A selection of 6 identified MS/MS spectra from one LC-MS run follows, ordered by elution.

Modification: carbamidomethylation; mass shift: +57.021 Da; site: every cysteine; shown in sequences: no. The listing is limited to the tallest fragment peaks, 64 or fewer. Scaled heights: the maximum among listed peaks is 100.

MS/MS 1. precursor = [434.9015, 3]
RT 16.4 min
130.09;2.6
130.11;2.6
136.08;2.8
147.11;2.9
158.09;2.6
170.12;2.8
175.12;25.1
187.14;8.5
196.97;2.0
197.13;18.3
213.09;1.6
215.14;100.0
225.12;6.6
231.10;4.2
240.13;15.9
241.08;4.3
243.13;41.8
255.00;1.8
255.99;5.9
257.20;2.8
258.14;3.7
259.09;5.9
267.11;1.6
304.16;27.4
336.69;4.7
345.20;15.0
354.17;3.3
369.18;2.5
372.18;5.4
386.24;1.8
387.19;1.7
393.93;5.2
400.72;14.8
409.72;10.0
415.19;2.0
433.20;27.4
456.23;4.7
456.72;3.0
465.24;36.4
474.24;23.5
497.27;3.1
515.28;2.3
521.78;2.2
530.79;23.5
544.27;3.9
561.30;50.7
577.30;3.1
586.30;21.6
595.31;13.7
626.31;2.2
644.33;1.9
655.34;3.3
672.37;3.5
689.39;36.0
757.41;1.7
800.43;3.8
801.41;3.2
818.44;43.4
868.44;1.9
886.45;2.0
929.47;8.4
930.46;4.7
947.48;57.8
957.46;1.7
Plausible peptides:
#1 LEIEEKKEER - 0.99
PTMs: none
Chemical formula: C55H95N15O21
Mass error: -0.0 ppm
Protein: Titin (TTN, Q8WZ42)
Species: Homo sapiens
Precursor neutral mass: 1301.683 Da
Residues whose order the peaks leave open: none
Annotated peaks: 158.09: y1-NH3 | 175.12: y1 | 215.14: a2 | 225.12: b2-H2O | 231.10: EE-CO internal | 240.13: EK-H2O internal | 241.08: EE-H2O internal | 243.13: b2 | 257.20: KK internal | 258.14: EK internal | 259.09: EE internal | 304.16: y2 | 336.69: y5-NH3++ | 345.20: y5++ | 354.17: EIE-H2O internal | 369.18: EEK-H2O internal | 372.18: EIE internal | 386.24: EKK internal | 387.19: EEK internal | 400.72: y6-H2O++ | 409.72: y6++ | 415.19: y3-H2O | 433.20: y3 | 465.24: y7-H2O++ | 474.24: y7++ | 515.28: EEKK internal | 521.78: y8-H2O++ | 530.79: y8++ | 544.27: y4-NH3 | 561.30: y4 | 586.30: y9-H2O++ | 595.31: y9++ | 672.37: y5-NH3 | 689.39: y5 | 800.43: y6-H2O | 801.41: y6-NH3 | 818.44: y6 | 929.47: y7-H2O | 930.46: y7-NH3 | 947.48: y7

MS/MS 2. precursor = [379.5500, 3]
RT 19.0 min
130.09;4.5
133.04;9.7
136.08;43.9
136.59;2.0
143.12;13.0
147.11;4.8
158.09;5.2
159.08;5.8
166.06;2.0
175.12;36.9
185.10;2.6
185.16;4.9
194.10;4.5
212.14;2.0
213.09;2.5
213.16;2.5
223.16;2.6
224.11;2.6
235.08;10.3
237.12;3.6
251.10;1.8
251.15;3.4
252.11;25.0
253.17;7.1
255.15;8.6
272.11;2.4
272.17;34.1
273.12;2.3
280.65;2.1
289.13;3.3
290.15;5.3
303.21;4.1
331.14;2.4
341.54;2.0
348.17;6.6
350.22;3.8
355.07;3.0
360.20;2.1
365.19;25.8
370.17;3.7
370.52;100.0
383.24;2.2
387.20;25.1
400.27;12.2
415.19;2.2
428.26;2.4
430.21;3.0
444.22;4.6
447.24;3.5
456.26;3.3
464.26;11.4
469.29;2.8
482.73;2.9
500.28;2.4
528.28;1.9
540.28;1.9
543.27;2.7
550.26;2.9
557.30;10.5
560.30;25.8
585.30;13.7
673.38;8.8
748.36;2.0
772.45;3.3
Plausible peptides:
#1 NHLVICKPR - 0.99
PTMs: only the fixed ones
Chemical formula: C49H85N17O12S
Mass error: -0.2 ppm
Protein: Obscurin (OBSCN, Q5VST9)
Species: Homo sapiens
Precursor neutral mass: 1135.628 Da
Residues whose order the peaks leave open: none
Annotated peaks: 133.04: Imm-C(cam) | 136.59: y2++ | 158.09: y1-NH3 | 175.12: y1 | 185.16: LV-CO internal | 213.16: LV internal | 223.16: HL-CO internal | 224.11: a2 | 235.08: b2-NH3 | 251.15: HL internal | 252.11: b2 | 255.15: y2-NH3 | 272.17: y2 | 280.65: y4++ | 289.13: CK internal | 341.54: y8+++ | 348.17: b3-NH3 | 350.22: HLV internal | 365.19: b3 | 383.24: y3-NH3 | 400.27: y3 | 447.24: b4-NH3 | 464.26: b4 | 543.27: y4-NH3 | 560.30: y4 | 673.38: y5 | 772.45: y6

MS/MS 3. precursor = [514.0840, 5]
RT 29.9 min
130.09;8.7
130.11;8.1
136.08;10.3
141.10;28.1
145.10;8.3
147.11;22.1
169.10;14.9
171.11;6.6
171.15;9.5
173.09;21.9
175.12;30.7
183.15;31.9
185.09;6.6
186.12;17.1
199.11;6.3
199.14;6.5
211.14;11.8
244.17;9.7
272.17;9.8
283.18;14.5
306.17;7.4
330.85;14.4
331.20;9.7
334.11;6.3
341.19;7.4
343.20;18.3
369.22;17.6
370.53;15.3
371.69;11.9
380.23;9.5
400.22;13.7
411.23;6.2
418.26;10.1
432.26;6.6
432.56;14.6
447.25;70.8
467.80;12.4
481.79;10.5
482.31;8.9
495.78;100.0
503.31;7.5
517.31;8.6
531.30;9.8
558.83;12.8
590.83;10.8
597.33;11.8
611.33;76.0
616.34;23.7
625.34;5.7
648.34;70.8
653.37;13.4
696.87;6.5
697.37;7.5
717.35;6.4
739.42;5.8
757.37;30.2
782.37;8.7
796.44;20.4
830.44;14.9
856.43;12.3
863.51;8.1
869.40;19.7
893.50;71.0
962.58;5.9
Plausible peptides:
#1 PSRPSKPIVAM(+15.99)DPIAPPGKPQNPR - 0.99
PTMs: oxidation on M11
Chemical formula: C113H188N34O32S
Mass error: -0.5 ppm
Protein: Titin (TTN, Q8WZ42)
Species: Homo sapiens
Precursor neutral mass: 2565.384 Da
Residues whose order the peaks leave open: P1-S2, P4-K6, P7-I8, P20-N22
Annotated peaks: 141.10: AP-CO internal | 169.10: AP internal | 171.11: VA internal | 175.12: y1 | 183.15: PI-CO internal | 185.09: b2 | 186.12: GK internal | 211.14: PI internal | 272.17: y2 | 283.18: PGK internal | 306.17: y5++ | 330.85: y9+++ | 334.11: AM(+15.99)D internal | 341.19: b3 | 380.23: PPGK internal | 411.23: GKPQ internal | 432.26: b8++ | 432.56: b12+++ | 447.25: y8++ | 481.79: b9++ | 495.78: y9++ | 517.31: b10++ | 531.30: y10++ | 590.83: b11++ | 611.33: y5 | 648.34: b12++ | 653.37: b6 | 696.87: b13++ | 697.37: b13++ isotope | 739.42: y6 | 796.44: y7 | 863.51: b8 | 893.50: y8 | 962.58: b9

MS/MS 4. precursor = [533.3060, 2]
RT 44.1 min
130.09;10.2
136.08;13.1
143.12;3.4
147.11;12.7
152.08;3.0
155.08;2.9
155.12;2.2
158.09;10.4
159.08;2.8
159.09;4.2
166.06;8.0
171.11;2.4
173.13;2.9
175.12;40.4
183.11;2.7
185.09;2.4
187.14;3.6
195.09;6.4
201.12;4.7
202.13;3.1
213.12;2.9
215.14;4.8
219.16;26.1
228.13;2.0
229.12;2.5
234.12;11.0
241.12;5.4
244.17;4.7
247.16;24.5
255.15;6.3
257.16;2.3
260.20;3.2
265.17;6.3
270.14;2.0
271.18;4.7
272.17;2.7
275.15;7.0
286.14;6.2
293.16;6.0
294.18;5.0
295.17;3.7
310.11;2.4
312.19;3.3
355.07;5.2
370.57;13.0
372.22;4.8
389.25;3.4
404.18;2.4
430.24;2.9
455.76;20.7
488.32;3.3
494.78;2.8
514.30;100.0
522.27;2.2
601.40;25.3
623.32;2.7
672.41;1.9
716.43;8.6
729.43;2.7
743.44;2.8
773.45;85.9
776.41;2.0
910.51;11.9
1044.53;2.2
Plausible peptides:
#1 (+42.01)-LHGDLVTIR - 0.99
PTMs: acetylation on the N-terminus
Chemical formula: C47H80N14O14
Mass error: -0.4 ppm
Protein: Titin (TTN, Q8WZ42)
Species: Homo sapiens
Precursor neutral mass: 1064.597 Da
Residues whose order the peaks leave open: T7-I8
Annotated peaks: 158.09: y1-NH3 | 173.13: VT-CO internal | 175.12: y1 | 183.11: VT-H2O internal | 187.14: TI-CO internal | 195.09: HG internal | 201.12: VT internal | 215.14: TI internal | 229.12: DL internal | 265.17: a2 | 271.18: y2-NH3 | 275.15: b2-H2O | 286.14: GDL internal | 293.16: b2 | 310.11: HGD internal | 372.22: y3-NH3 | 389.25: y3 | 455.76: y8++ | 488.32: y4 | 601.40: y5 | 716.43: y6 | 773.45: y7 | 910.51: y8

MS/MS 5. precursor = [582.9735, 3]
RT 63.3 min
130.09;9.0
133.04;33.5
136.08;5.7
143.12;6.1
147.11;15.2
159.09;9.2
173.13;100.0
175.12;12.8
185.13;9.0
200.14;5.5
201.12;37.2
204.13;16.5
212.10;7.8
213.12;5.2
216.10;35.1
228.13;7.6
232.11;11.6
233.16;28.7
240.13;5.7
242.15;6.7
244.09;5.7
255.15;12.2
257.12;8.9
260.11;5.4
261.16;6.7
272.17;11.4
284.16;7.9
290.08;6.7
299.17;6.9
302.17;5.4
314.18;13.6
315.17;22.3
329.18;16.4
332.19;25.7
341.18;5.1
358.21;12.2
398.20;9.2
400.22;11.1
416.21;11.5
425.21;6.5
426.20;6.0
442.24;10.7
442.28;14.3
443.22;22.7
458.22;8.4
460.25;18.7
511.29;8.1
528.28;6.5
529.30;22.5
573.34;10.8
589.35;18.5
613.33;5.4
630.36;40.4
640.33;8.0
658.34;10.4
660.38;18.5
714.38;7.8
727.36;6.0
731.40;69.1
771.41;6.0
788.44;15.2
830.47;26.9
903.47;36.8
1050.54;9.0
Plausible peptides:
#1 TVTNLECVVTGLQQGK - 0.99
PTMs: only the fixed ones
Chemical formula: C73H127N21O26S
Mass error: +0.3 ppm
Protein: Titin (TTN, Q8WZ42)
Species: Homo sapiens
Precursor neutral mass: 1745.899 Da
Residues whose order the peaks leave open: T1-V2, C7-V8
Annotated peaks: 130.09: y1-NH3 | 133.04: Imm-C(cam) | 147.11: y1 | 173.13: a2 | 200.14: NL-CO internal | 201.12: b2 | 204.13: y2 | 216.10: TN internal | 228.13: NL internal | 232.11: CV-CO internal | 242.15: LQ internal | 257.12: QQ internal | 260.11: CV internal | 284.16: b3-H2O | 290.08: EC internal | 299.17: GLQ internal | 302.17: b3 | 314.18: y3-H2O | 315.17: y3-NH3 | 329.18: TNL internal | 332.19: y3 | 398.20: b4-H2O | 400.22: TGLQ internal | 416.21: b4 | 442.24: y4-H2O | 443.22: y4-NH3 | 458.22: TNLE internal | 460.25: y4 | 511.29: b5-H2O | 529.30: b5 | 573.34: y5 | 613.33: y6-NH3 | 630.36: y6 | 640.33: b6-H2O | 658.34: b6 | 714.38: y7-NH3 | 731.40: y7 | 830.47: y8

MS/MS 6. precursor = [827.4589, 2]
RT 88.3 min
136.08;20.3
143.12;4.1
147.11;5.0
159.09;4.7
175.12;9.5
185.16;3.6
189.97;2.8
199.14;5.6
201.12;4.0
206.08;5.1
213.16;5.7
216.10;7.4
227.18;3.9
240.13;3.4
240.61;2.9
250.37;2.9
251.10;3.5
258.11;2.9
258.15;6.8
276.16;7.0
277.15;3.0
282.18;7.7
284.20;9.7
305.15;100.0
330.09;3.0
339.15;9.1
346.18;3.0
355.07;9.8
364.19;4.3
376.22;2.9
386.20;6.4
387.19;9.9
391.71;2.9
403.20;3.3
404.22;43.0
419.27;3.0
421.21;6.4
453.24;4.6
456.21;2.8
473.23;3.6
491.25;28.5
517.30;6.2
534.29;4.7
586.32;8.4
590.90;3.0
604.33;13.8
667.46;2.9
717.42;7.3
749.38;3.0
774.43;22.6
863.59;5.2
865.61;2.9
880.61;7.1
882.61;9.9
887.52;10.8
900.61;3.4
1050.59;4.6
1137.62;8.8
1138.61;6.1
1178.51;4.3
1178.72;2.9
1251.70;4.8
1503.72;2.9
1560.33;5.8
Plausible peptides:
#1 (+42.01)-YVVLSYLGLLSQEK - 0.99
PTMs: acetylation on the N-terminus
Chemical formula: C78H124N16O23
Mass error: +0.4 ppm
Protein: Bcl-2-like protein 13 (BCL2L13, Q9BXK5)
Species: Homo sapiens
Precursor neutral mass: 1652.903 Da
Residues whose order the peaks leave open: S11-Q12
Annotated peaks: 136.08: Imm-Y | 147.11: y1 | 185.16: VL-CO internal | 199.14: VV internal | 201.12: LS internal | 206.08: b1 | 213.16: VL internal | 216.10: SQ internal | 227.18: LL internal | 251.10: SY internal | 258.11: QE internal | 258.15: y2-H2O | 276.16: y2 | 277.15: a2 | 284.20: LGL internal | 305.15: b2 | 346.18: LSY-H2O internal | 364.19: LSY internal | 376.22: a3 | 386.20: y3-H2O | 387.19: y3-NH3 | 404.22: b3 | 421.21: SYLG internal | 473.23: y4-H2O | 491.25: y4 | 517.30: b4 | 586.32: b5-H2O | 604.33: b5 | 717.42: y6 | 749.38: b6-H2O | 774.43: y7 | 887.52: y8 | 1050.59: b9 | 1137.62: y10

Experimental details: Organism of origin: Homo sapiens. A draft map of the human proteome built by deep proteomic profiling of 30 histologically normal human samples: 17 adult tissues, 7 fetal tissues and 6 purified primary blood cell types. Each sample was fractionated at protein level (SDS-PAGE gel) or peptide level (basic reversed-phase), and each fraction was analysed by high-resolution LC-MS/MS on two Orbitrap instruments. Recorded for this sample: clinical group: histologically normal; time: fetal; material: heart; extract: SDS-PAGE gel protein fractionation; method: gel fractionation, LTQ Orbitrap Velos; fraction: 03. enzyme=trypsin. Fragmentation mode: HCD.